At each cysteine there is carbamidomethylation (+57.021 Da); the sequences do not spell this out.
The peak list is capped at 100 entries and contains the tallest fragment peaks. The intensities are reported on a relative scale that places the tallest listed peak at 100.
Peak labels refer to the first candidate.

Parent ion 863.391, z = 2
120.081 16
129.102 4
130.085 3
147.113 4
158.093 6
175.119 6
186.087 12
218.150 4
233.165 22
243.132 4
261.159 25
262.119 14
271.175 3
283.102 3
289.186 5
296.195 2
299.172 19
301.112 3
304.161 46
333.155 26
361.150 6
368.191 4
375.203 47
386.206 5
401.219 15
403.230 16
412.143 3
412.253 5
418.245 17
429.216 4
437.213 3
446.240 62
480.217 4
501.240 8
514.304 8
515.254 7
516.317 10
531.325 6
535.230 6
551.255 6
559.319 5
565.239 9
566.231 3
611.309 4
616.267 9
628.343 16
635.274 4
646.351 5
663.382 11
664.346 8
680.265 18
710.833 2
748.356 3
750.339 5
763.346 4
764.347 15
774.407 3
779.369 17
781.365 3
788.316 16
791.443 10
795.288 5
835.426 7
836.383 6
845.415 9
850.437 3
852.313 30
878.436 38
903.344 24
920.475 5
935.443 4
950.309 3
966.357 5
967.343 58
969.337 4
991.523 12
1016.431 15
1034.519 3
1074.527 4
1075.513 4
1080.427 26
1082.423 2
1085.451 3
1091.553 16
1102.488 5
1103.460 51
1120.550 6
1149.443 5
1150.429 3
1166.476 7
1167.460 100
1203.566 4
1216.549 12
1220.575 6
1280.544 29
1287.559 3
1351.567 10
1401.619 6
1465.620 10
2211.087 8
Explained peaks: 175.12: y1; 304.16: y2; 566.23: y4; 680.27: y5; 795.29: y6; 852.31: y7; 967.34: y8; 1080.43: y9; 1167.46: y10; 1280.54: y11; 1351.57: y12; 1465.62: y13; 261.16: b2; 375.20: b3; 446.24: b4; 559.32: b5; 646.35: b6; 158.09: y1-NH3; 616.27: y5-CH4SO; 788.32: y7-CH4SO; 903.34: y8-CH4SO; 950.31: y8-NH3; 1016.43: y9-CH4SO; 1103.46: y10-CH4SO; 1149.44: y10-H2O; 1150.43: y10-NH3; 1216.55: y11-CH4SO; 1401.62: y13-CH4SO; 429.22: b4-NH3; 628.34: b6-H2O; 233.17: a2; 418.25: a4; 531.33: a5; 186.09: internal NA; 262.12: internal FN; 299.17: internal NAI; 333.16: internal FNA; 386.21: internal NAIS; 120.08: imm F
Top hit: IFNAISLN(+0.98)GDNM(+15.99)N(+0.98)ER (likely); alternatively IFNAISLN(+0.98)GDN(+0.98)M(+15.99)NER (unlikely)
Too few site-determining ions to place the modification firmly.
Measured neutral mass: 1724.767 Da

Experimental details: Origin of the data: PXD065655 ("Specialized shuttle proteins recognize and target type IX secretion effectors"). This sample is of Flavobacterium johnsoniae origin. The sample: strain: CJ1827 (streptomycin-resistant derivative of ATCC 17061); material: cell lysate; medium: Casitone Yeast Extract (CYE); extract: anti-GFP co-immunoprecipitation after DSSO cross-linking. Cleavage enzyme: trypsin. Spectra were acquired on Q Exactive Plus. Fragment m/z values are singly charged equivalents where a charge could be assigned, and as recorded otherwise.